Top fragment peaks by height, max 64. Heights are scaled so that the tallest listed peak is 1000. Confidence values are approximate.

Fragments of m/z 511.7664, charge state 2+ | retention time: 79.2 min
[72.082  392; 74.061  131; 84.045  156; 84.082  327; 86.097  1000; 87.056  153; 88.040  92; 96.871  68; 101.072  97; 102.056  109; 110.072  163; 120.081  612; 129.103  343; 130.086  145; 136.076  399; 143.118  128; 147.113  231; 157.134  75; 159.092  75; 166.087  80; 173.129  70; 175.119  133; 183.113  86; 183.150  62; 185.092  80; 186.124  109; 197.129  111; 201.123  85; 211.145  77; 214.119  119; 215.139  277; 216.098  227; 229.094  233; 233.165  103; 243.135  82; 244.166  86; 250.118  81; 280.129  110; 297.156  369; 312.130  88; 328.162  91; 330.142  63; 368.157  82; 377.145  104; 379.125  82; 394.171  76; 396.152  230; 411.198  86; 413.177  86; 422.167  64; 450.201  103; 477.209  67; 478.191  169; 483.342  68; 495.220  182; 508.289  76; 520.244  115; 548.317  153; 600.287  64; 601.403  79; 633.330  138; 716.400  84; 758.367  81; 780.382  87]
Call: EIFLEM[+15.9949]PK
P(correct): 99%
Alternative assignments: n/a
Molecular formula: C47H75N9O14S | Monoisotopic mass: 1021.5154 Da | Backbone bonds with an ion: 5 of 7 | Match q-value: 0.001 | Precursor neutral mass: 1021.518 Da
Assignments:
86.10	imm(L/I)
120.08	imm(F)
129.10	y1-H2O
84.08	imm(K-NH3)
215.14	a2
147.11	y1
84.05	imm(E-H2O)
130.09	y1-NH3
633.33	y5
520.24	y4
102.06	a1
244.17	y2
716.40	y6-CH4SO
243.14	b2

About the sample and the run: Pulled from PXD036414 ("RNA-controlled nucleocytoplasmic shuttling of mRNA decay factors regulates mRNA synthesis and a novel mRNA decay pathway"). Species: Saccharomyces cerevisiae. Experimental condition: treatment: anti-FLAG pull-down (bait Xrn1-FLAG); extract: SDS-PAGE in-gel tryptic digest. Protease: trypsin. Note that the data were acquired on Q Exactive with HCD fragmentation.